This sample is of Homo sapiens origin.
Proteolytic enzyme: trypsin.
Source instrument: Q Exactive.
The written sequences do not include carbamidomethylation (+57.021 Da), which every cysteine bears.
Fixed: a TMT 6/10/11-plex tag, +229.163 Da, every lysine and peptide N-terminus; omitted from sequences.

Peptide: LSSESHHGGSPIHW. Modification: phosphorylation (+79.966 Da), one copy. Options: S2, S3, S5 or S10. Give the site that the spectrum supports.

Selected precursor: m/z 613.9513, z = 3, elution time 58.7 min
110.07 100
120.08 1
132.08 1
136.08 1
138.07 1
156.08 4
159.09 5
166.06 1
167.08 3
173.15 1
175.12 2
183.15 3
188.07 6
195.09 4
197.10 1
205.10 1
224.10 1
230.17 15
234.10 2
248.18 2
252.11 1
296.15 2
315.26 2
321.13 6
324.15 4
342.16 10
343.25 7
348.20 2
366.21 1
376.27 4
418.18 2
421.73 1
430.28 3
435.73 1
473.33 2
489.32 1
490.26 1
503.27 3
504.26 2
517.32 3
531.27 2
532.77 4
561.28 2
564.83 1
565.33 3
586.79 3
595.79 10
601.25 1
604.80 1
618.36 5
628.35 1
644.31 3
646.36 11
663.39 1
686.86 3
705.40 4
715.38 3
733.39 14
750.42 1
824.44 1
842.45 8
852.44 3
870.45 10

The modification must be on S10, not on S5, to fit b8^2+ at 532.77, b5 at 733.39 and b6 at 870.45. Checked against b4 at 646.36, b5 at 733.39 and b6 at 870.45: S10 fits, no fit for S3. Modification at S10 explains b4 at 646.36, b5 at 733.39 and b6 at 870.45; modification at S2 does not. Localized to S10: LSSESHHGGS(ph)PIHW.

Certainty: confident, 99%
Ion assignments: 205.10 y1; 342.16 y2; 343.25 b1; 430.28 b2; 517.32 b3; 646.36 b4; 733.39 b5; 870.45 b6; 435.73 b6^2+; 504.26 b7^2+; 532.77 b8^2+; 561.28 b9^2+; 324.15 y2-H2O; 628.35 b4-H2O; 715.38 b5-H2O; 852.44 b6-H2O; 595.79 b10-H3PO4^2+; 644.31 b11-H3PO4^2+; 315.26 a1; 489.32 a3; 618.36 a4; 705.40 a5; 842.45 a6; 195.09 internal HG; 252.11 internal HGG; 348.20 internal PIH; 110.07 H immonium; 159.09 W immonium; 230.17 tag ion